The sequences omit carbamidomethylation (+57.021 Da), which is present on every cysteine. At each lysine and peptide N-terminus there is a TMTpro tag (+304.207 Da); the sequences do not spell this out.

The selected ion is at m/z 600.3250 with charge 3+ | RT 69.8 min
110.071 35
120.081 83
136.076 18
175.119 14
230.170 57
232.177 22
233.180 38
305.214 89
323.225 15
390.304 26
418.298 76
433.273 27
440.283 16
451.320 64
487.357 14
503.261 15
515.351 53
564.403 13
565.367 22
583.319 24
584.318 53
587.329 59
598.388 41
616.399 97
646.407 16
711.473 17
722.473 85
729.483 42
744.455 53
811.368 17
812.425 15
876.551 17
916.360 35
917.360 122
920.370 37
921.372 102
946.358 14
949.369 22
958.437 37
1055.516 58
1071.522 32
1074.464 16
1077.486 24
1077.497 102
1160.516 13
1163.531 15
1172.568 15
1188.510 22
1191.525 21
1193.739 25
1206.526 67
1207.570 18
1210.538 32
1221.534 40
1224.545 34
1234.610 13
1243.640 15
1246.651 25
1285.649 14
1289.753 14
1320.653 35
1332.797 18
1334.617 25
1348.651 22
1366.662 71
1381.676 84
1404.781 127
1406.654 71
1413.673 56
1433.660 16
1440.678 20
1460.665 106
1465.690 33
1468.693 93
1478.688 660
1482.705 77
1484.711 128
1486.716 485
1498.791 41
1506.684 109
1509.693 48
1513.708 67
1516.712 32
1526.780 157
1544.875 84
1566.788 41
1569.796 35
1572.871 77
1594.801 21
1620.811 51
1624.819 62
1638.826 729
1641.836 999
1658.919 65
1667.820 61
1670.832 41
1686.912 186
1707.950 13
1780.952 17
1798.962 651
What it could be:
1. LFSCGADGTLK and a sodium ion in place of a proton (+21.982 Da), position not fixed by the fragments - 30%
Observed mass: 1797.953 Da
Fragment ions:
1798.962 → precursor
1077.497 → b7
305.214 → tag ion
722.473 → y4
1381.676 → y10
120.081 → immonium F
418.298 → b1
451.320 → y1
1320.653 → a10
390.304 → a1
565.367 → b2
1348.651 → b10
812.425 → b4
1234.610 → y9
564.403 → y2

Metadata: The biological material was derived from Rattus norvegicus. Sample conditions: material: hippocampus; time: aged (70 weeks old at start); tmt mix: ethanol gavage and water gavage rats; fraction: 14. Peptides were produced with trypsin as the protease. Measurements were performed with Q Exactive HF as the instrument.